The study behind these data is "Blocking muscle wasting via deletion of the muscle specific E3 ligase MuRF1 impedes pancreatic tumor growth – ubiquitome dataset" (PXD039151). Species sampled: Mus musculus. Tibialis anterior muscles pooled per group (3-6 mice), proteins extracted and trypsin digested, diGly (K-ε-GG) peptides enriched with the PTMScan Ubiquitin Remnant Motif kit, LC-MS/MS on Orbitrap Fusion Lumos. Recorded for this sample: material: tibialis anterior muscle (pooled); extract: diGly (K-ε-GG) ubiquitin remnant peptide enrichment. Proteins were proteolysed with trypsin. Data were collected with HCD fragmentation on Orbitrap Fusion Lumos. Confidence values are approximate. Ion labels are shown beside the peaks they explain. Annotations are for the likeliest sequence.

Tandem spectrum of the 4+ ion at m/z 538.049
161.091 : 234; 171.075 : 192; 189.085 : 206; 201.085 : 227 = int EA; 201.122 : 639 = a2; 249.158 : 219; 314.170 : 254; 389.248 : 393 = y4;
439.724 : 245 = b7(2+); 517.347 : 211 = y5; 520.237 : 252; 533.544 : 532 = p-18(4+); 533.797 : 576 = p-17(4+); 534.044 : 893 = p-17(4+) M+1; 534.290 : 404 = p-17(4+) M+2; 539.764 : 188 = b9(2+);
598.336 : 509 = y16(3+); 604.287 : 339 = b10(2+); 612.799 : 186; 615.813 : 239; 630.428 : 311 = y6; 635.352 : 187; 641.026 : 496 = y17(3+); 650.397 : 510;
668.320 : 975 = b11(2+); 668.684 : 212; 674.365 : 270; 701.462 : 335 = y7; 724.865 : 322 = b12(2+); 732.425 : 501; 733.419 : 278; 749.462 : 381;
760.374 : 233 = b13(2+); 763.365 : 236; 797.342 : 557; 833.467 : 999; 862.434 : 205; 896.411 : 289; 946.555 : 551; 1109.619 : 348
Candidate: DLQHRLDEAEQLALKGGKK [50%] / DLQHRLDEAEQIALKGGKK [50%]
Mass alone cannot separate the I and L versions.